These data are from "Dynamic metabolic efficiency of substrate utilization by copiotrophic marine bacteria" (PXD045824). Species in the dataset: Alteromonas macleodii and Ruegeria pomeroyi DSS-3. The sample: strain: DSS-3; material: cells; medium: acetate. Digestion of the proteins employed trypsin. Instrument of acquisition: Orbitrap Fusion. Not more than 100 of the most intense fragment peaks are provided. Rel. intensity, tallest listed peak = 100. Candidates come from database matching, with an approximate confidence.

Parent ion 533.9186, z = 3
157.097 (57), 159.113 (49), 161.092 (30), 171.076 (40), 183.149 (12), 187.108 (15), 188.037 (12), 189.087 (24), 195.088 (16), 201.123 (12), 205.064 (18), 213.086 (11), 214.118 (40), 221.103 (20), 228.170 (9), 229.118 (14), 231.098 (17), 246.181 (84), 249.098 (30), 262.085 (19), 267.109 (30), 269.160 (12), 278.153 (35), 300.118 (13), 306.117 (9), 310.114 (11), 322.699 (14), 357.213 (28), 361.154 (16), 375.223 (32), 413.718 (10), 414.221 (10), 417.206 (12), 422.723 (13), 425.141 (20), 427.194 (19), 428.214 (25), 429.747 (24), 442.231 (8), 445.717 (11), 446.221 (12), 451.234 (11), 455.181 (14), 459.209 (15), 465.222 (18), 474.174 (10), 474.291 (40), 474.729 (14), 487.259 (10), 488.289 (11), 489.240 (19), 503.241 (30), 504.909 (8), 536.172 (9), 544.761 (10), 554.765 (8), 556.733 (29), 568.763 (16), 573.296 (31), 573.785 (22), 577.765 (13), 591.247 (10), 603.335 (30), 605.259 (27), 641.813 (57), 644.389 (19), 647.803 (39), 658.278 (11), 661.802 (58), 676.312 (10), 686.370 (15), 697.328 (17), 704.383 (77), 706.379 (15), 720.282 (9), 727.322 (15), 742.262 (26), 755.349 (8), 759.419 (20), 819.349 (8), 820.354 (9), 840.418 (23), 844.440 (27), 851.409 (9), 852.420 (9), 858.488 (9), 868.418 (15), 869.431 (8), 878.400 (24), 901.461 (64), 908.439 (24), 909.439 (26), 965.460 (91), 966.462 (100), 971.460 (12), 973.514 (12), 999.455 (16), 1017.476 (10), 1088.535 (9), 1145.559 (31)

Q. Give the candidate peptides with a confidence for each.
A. STEHGDDVDRPIMK (confidence 99%)

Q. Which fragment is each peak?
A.
ion	m/z
y2	278.153
y4	488.289
y5	644.389
y5++	322.699
y6	759.419
y7	858.488
y7++	429.747
y8	973.514
y8++	487.259
y9	1088.535
y10	1145.559
y11++	641.813
y11+++	428.214
y13+++	504.909
b2	189.087
b7	742.262
b10++	556.733
b11++	605.259
b12++	661.802
b13++	727.322
y12-H2O++	697.328
b2-H2O	171.076
b3-H2O	300.118
a2	161.092
int(HGD)	310.114
int(HGDD)	425.141
Probable co-eluting peptide: VGGM(ox)TEVEVK, 2+, precursor 532.77. Ions: b2 157.097, b3 214.118, y2 246.181, b4 361.154, y3 375.223, y4 474.291, b6 591.247, y5 603.335, y6 704.383, b8 819.349, y8 908.439, y9 965.460